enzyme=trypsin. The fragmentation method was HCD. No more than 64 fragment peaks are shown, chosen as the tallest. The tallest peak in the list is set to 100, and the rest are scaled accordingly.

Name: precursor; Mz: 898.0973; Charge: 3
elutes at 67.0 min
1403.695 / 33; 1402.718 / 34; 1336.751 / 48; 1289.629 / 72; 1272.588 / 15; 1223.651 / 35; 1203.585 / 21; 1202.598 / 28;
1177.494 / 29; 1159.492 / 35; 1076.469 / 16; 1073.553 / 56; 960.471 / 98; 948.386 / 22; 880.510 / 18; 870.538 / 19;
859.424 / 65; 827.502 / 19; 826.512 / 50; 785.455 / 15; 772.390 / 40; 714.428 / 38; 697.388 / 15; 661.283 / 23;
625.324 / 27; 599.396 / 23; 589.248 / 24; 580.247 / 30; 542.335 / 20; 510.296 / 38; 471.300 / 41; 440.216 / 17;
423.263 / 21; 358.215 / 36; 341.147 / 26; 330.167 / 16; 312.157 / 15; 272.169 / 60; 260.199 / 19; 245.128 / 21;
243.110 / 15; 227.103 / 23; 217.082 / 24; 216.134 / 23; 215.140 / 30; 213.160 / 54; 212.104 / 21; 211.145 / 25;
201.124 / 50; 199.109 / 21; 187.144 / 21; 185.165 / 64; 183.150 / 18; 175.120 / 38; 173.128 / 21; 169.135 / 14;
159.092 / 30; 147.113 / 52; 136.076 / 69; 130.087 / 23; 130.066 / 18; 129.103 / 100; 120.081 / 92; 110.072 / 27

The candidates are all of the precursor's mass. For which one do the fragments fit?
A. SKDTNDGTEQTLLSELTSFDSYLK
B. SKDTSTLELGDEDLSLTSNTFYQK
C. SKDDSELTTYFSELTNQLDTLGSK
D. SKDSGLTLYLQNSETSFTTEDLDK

It's A: SKDTNDGTEQTLLSELTSFDSYLK. For the b and y ions, the match counts are 18 for A, 2 for B, 2 for C and 2 for D.

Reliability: 0.99
Peak identities:
m/z 120.081: immonium F
m/z 129.103: y1-H2O
m/z 130.087: y1-NH3
m/z 136.076: immonium Y
m/z 147.113: y1
m/z 173.128: internal LS-CO
m/z 187.144: internal TL-CO
m/z 199.109: b2-NH3
m/z 201.124: internal LS
m/z 215.140: internal TL
m/z 216.134: b2
m/z 217.082: internal DT
m/z 260.199: y2
m/z 312.157: internal LSE-H2O
m/z 330.167: internal LSE
m/z 423.263: y3
m/z 510.296: y4
m/z 580.247: b11-H2O++
m/z 589.248: b11++
m/z 625.324: y5
m/z 661.283: b6
m/z 772.390: y6
m/z 859.424: y7
m/z 948.386: b9
m/z 960.471: y8
m/z 1073.553: y9
m/z 1076.469: b10
m/z 1159.492: b11-H2O
m/z 1177.494: b11
m/z 1202.598: y10
m/z 1272.588: b12-H2O
m/z 1289.629: y11
m/z 1402.718: y12